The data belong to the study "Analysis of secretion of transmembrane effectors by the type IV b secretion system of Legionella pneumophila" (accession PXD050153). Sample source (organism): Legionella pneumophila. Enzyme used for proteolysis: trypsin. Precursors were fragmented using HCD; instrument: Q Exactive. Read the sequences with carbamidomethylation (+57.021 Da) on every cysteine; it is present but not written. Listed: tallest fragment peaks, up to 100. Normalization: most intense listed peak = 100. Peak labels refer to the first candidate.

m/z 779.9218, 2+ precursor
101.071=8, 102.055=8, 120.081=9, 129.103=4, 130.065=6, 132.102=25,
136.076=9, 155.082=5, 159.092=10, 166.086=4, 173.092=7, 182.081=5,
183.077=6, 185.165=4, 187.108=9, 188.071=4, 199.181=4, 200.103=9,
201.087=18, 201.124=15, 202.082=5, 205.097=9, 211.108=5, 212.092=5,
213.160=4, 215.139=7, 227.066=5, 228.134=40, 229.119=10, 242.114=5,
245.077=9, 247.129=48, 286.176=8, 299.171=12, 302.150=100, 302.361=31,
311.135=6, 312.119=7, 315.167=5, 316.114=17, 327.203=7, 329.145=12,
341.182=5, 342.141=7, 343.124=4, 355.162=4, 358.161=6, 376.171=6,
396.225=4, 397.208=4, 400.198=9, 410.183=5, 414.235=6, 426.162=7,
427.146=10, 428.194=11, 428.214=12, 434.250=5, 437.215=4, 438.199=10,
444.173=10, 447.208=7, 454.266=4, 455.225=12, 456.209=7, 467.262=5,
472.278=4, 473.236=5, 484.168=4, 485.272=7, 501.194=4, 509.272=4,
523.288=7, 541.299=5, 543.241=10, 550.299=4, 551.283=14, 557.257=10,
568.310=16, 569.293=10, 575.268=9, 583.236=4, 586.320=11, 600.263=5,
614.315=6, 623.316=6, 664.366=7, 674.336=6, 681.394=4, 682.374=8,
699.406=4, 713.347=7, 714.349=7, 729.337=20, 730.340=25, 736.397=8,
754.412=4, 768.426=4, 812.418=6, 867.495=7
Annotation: y1 +L at 132.102, y2 +D at 247.129, y3 +E at 376.171, y4 +A at 447.208, y5 +Q at 575.268, y6 +V at 674.336, b2 +LN at 228.134, b3 +S at 315.167, b5 +GT at 473.236, b6 +I at 586.320, b7 +I at 699.406, y2-H2O at 229.119, y3-H2O at 358.161, y5-H2O at 557.257, b2-NH3 at 211.108, b4-NH3 at 355.162, b5-H2O at 455.225, b5-NH3 at 456.209, b6-H2O at 568.310, b6-NH3 at 569.293, b7-H2O at 681.394, b7-NH3 at 682.374, b8-H2O at 768.426, b9-H2O at 867.495, SVV internal at 286.176, VQA internal at 299.171, QAE-H2O internal at 311.135, AED internal at 316.114, VVQ internal at 327.203, QAE internal at 329.145, SVVQ internal at 414.235, VQAE internal at 428.214, QAED internal at 444.173, immonium Q at 101.071, immonium E at 102.055
Best candidate: LNSGTIISVVQAEDL
Conf.: 0.99
Also possible: none
Elemental formula: C67H115N17O25
Calculated monoisotopic mass: 1557.8250 Da
Precursor error: +2.6 ppm
Intensity explained: 39%
Bonds covered: 11 of 14
Taxon: Legionella pneumophila
Specificity: one end was not made by the enzyme